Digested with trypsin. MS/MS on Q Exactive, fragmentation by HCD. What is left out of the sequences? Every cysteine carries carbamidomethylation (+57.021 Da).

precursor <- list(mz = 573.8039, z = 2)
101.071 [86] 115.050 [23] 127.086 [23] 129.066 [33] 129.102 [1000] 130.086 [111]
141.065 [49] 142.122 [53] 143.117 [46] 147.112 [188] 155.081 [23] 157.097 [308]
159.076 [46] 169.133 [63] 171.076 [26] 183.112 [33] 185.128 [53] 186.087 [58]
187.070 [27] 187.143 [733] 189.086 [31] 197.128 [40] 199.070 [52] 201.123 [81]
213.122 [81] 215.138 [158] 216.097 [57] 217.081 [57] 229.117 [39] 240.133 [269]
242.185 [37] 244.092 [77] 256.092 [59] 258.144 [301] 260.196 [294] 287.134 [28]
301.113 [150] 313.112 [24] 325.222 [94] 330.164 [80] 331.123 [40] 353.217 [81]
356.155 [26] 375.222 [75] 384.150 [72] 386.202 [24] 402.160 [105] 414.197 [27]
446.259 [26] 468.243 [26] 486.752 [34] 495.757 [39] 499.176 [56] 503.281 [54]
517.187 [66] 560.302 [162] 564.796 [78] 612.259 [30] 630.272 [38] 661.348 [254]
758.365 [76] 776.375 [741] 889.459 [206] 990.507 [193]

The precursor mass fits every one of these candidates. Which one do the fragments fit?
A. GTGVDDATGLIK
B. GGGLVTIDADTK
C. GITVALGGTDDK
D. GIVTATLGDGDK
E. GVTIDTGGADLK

Answer: E
b and y ions that find a matching peak: 4 for A, 2 for B, 2 for C, 2 for D and 13 for E.

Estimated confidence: very high
Assigned peaks:
ion	m/z
y1 +K	147.112
y2 +L	260.196
y3 +D	375.222
y4 +A	446.259
y5 +G	503.281
y6 +G	560.302
y7 +T	661.348
y8 +D	776.375
y9 +I	889.459
y10 +T	990.507
y10^2	495.757
b2 +GV	157.097
b3 +T	258.144
y1-NH3	130.086
y2-H2O	242.185
y8-H2O	758.365
y10-H2O^2	486.752
b3-H2O	240.133
b4-H2O	353.217
b5-H2O	468.243
a2	129.102
precursor-H2O^2	564.796
int(GA-CO)	101.071
int(GG)	115.050
int(GA)	129.066
int(TG-H2O)	141.065
int(TG)	159.076
int(VT-H2O)	183.112
int(GGA)	186.087
int(AD)	187.070
int(TI-CO)	187.143
int(DT-CO)	189.086
int(TI-H2O)	197.128
int(DT-H2O)	199.070
int(VT)	201.123
int(TI)	215.138
int(TGG)	216.097
int(DT)	217.081
int(ID)	229.117
int(GAD)	244.092
int(TGGA)	287.134
int(GGAD)	301.113
int(TID)	330.164
int(DTGG)	331.123